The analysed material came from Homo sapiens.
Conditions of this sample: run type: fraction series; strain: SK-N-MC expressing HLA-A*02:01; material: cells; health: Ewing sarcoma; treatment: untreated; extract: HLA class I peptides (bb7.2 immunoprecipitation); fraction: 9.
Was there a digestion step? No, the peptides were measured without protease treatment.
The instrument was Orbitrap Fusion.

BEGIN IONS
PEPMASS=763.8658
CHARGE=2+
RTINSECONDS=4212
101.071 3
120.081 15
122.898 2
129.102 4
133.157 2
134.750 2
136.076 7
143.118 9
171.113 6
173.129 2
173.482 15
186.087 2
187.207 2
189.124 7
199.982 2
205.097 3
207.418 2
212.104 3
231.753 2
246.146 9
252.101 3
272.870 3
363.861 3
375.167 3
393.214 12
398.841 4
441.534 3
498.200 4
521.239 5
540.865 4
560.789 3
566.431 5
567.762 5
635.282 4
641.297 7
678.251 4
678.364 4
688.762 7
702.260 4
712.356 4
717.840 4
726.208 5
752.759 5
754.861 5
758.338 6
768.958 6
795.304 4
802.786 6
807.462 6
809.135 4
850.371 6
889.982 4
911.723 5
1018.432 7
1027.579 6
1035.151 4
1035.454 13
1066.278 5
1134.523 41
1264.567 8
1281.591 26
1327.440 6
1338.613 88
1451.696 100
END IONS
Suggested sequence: YTQGANQSGQVFGLG
Conf.: very strong, 99%
Modified residues: none
Elemental formula: C66H99N19O23
Calculated monoisotopic mass: 1525.7161 Da
Precursor mass error: +0.6 ppm
Share of listed intensity explained: 66%
Bonds covered: 8 of 14
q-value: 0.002
Protein match: Calponin-2 (CNN2, Q99439)
Location: 251-265
Protein's organism: Homo sapiens
Measured neutral mass: 1525.717 Da
Peak annotations:
189.12  y(2)
246.15  y(3)
393.21  y(4)
521.24  b(5)
635.28  b(6)
850.37  b(8)
1035.45  b(10)
1134.52  b(11)
1281.59  b(12)
1338.61  b(13)
1451.70  b(14)
171.11  y(2)-H2O
375.17  b(3)-H2O
1018.43  b(10)-NH3
1264.57  b(12)-NH3
754.86  p-H2O²⁺
186.09  internal QG
205.10  internal FG
101.07  immonium Q
120.08  immonium F
136.08  immonium Y